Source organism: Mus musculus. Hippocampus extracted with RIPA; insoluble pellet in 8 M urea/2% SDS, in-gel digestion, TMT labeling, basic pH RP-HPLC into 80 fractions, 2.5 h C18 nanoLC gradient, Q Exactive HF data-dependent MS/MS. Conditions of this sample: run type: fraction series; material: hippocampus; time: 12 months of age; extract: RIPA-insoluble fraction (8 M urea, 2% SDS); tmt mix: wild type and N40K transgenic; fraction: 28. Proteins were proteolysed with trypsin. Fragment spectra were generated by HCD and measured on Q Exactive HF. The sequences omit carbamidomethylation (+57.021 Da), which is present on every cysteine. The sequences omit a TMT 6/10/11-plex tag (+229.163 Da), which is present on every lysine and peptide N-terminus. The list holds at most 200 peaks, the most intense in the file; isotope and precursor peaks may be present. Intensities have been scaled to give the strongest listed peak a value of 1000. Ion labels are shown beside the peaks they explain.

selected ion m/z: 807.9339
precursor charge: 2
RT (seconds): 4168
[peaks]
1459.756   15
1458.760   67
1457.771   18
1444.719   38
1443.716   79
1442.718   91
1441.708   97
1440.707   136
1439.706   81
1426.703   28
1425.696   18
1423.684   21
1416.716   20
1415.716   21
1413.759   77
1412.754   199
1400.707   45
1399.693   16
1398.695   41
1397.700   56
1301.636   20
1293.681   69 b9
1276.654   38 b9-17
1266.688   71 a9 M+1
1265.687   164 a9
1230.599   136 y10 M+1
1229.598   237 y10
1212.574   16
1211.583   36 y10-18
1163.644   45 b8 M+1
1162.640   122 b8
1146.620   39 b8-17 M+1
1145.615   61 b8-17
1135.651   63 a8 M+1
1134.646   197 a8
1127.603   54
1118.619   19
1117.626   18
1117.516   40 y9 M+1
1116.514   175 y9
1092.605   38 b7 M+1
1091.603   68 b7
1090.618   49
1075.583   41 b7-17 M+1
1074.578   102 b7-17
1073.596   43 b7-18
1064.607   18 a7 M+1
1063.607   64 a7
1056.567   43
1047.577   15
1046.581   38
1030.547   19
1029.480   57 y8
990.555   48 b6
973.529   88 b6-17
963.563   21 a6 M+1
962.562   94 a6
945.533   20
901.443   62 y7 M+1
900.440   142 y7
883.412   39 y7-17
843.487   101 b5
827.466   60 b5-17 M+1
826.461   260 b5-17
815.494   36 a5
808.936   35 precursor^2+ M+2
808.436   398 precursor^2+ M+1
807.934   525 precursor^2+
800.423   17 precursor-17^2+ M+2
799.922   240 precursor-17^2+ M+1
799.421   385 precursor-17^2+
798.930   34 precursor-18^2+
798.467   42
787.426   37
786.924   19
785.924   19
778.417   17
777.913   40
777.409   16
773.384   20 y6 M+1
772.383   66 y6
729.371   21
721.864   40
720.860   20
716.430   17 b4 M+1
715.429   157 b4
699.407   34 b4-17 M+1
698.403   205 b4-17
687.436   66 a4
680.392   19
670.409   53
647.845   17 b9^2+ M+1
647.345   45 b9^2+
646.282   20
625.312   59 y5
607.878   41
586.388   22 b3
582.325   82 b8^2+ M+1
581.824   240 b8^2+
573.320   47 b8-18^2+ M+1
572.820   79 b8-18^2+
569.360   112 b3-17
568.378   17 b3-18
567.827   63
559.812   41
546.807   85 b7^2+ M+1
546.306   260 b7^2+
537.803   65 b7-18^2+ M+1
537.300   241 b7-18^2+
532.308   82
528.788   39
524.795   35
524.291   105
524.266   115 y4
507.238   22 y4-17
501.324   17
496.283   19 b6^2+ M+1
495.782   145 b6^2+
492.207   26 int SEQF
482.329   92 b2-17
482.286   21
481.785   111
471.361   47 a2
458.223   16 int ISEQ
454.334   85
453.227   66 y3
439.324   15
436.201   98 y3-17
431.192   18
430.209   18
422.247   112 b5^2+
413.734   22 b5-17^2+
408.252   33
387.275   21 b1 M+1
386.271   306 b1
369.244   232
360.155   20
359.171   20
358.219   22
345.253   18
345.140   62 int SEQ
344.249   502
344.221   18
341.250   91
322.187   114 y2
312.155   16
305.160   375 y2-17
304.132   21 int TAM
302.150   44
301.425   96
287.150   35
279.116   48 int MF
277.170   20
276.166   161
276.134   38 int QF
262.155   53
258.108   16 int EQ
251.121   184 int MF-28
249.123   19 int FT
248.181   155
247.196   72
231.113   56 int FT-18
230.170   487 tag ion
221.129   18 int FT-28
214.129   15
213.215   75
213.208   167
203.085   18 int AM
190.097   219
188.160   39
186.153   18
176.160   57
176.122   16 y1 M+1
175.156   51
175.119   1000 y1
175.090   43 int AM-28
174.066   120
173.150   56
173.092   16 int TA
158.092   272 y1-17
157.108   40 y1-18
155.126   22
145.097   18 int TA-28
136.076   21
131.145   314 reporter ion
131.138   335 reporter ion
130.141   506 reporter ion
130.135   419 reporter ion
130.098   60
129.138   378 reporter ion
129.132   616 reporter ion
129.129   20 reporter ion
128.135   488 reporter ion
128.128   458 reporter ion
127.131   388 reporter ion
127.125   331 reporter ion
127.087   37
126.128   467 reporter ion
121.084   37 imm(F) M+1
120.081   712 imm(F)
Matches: {"RISEQFTAMFR": "99%"}
Mods: only the fixed ones | Formula: C69[13C]4H116N19[15N]O19S | Calculated monoisotopic mass: 1613.8551 Da | Precursor error: -1.1 ppm | Bonds covered: 10 of 10 | Neutral mass: 1613.853 Da | Stretches of unproven order: none